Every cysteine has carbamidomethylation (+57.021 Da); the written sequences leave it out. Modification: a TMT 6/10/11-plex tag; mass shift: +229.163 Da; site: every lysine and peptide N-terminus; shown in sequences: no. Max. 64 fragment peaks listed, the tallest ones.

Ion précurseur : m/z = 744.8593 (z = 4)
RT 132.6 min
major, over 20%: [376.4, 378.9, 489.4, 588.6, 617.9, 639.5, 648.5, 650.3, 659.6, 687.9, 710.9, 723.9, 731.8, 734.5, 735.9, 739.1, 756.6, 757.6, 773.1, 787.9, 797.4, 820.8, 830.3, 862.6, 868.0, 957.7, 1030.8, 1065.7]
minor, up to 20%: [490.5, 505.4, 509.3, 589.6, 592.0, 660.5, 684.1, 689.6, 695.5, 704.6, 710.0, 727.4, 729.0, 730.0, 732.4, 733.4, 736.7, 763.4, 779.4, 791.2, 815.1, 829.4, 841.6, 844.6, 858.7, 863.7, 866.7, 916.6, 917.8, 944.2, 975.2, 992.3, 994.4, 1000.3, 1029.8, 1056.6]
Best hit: TSTEMSQEEAEGTLADLCPAVLK with a calcium ion in place of two protons (+37.947 Da) (unlocalised) [90%]
Taxon: Mus musculus
Observed mass: 2975.408 Da
Peak labels: {"376.4": "y1", "378.9": "y5++", "489.4": "y2", "490.5": "y2 isotope", "588.6": "y3", "589.6": "y3 isotope", "592.0": "y8++", "648.5": "b4", "659.6": "y4", "660.5": "y4 isotope", "684.1": "y10++", "734.5": "y11++", "756.6": "y5", "757.6": "y5 isotope", "779.4": "b5", "862.6": "b14++", "916.6": "y6", "917.8": "y6 isotope", "992.3": "y16++", "1029.8": "y7"}

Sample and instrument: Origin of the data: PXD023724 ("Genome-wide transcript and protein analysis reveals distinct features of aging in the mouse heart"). Sample from Mus musculus. Sample details: strain: Diversity Outbred; material: heart; mixed in run: 10 mice of ages 6, 12 and 18 months, both sexes. The peptides result from digestion with trypsin. Note that the data were acquired on Orbitrap Fusion with CID fragmentation. MS2 resolution: low (0.5 m/z tolerance).